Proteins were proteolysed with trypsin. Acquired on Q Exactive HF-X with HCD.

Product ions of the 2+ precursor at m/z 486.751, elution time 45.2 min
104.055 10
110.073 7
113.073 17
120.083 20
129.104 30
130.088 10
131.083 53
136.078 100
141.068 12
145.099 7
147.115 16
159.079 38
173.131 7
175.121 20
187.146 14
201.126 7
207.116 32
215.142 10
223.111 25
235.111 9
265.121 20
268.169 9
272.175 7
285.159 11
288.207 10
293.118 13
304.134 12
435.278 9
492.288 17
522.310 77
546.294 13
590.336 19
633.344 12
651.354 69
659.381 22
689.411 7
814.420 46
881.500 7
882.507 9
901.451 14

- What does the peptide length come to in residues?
  8 residues in total.

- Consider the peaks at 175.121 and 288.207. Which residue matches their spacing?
  The residue matching the gap of 113.086 is leucine or isoleucine (L/I), residue mass 113.084.

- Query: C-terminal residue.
  Arginine, written R.

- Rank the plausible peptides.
  ASYESFLR
Estimated probability: 99%
Could also be: none

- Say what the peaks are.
  120.083 [immonium F]; 131.083 [a2]; 136.078 [immonium Y]; 141.068 [b2-H2O]; 159.079 [b2]; 175.121 [y1]; 207.116 [internal SF-CO]; 235.111 [internal SF]; 265.121 [internal YE-CO]; 288.207 [y2]; 293.118 [internal YE]; 304.134 [b3-H2O]; 435.278 [y3]; 522.310 [y4]; 633.344 [y5-H2O]; 651.354 [y5]; 814.420 [y6]; 901.451 [y7]

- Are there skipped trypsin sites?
  No missed cleavages.

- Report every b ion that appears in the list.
  b2.

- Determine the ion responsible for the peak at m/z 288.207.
  The peak at m/z 288.207 is y2: the last 2 residues (LR), charge 1+.